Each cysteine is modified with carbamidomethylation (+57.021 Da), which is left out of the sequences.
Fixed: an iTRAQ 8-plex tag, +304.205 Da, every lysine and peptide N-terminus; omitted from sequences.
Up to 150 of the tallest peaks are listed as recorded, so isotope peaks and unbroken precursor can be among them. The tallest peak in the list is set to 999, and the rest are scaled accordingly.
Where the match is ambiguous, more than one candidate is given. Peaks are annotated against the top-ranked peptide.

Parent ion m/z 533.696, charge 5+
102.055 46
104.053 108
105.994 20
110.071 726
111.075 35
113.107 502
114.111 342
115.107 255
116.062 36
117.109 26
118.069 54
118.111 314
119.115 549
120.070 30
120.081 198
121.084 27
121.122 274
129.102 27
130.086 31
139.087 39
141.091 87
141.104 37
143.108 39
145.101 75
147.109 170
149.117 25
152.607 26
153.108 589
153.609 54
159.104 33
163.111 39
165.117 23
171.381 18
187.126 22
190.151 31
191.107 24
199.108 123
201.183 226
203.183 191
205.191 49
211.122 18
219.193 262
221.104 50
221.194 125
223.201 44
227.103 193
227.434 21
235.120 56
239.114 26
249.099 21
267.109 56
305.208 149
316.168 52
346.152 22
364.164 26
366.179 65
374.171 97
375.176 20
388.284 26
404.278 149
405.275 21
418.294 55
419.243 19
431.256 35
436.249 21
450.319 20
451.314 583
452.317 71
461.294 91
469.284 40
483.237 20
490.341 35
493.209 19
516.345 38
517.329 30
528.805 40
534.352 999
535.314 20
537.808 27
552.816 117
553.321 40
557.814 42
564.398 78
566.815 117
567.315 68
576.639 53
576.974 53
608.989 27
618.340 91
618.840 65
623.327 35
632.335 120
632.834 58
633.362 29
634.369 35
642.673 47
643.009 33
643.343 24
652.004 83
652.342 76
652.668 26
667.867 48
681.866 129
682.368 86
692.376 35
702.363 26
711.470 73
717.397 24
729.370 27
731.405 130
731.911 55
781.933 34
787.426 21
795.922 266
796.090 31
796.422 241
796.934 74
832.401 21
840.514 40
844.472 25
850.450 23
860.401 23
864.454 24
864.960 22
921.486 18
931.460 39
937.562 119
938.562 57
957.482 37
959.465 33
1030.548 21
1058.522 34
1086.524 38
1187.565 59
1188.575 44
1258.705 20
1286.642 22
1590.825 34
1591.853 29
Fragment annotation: 451.31 -> y1 | 564.40 -> y2 | 711.47 -> y3 | 840.51 -> y4 | 937.56 -> y5 | 469.28 -> y5++ | 537.81 -> y6++ | 404.28 -> b1 | 634.37 -> b3 | 431.26 -> b5++ | 566.82 -> b8++ | 632.34 -> b9++ | 681.87 -> b10++ | 731.41 -> b11++ | 1590.83 -> b12 | 795.92 -> b12++ | 864.45 -> b13++ | 576.64 -> b13+++ | 608.99 -> b14+++ | 652.00 -> b15+++ | 528.81 -> y6-H2O++ | 844.47 -> b5-NH3 | 557.81 -> b8-H2O++ | 623.33 -> b9-H2O++ | 199.11 -> int PE-CO | 227.10 -> int PE | 235.12 -> int HP | 239.11 -> int EH-CO | 249.10 -> int EH-H2O | 267.11 -> int EH | 374.17 -> int PEF | 102.06 -> immonium E | 104.05 -> immonium M | 110.07 -> immonium H | 113.11 -> reporter ion | 114.11 -> reporter ion | 115.11 -> reporter ion | 117.11 -> reporter ion | 118.11 -> reporter ion | 119.12 -> reporter ion | 121.12 -> reporter ion | 111.08 -> immonium H M+1 | 375.18 -> int PEF M+1 | 452.32 -> y1 M+1 | 567.32 -> b8++ M+1 | 576.97 -> b13+++ M+1 | 632.83 -> b9++ M+1 | 652.34 -> b15+++ M+1 | 682.37 -> b10++ M+1 | 731.91 -> b11++ M+1 | 796.42 -> b12++ M+1 | 864.96 -> b13++ M+1 | 938.56 -> y5 M+1
Peptide call: VTEARPSSMVVEHPEFLK [firm]
Modified residues: only the fixed ones
Elemental formula: C105[13C]14H194N30[15N]2O34S
Calculated mass: 2663.4566 Da
Organism: Capra hircus
Neutral mass: 2663.444 Da
Order taken from the database: T2-E3, A4-R5, P6-S8

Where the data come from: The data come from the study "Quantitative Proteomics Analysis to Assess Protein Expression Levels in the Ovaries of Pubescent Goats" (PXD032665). Species: Capra hircus. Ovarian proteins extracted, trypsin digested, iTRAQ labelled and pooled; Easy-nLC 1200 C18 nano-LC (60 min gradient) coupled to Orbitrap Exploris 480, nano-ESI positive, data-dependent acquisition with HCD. Conditions of this sample: strain: Anhui white goat; material: ovary; itraq mix: prepubertal and pubertal ovaries. Proteins were cut into peptides with trypsin.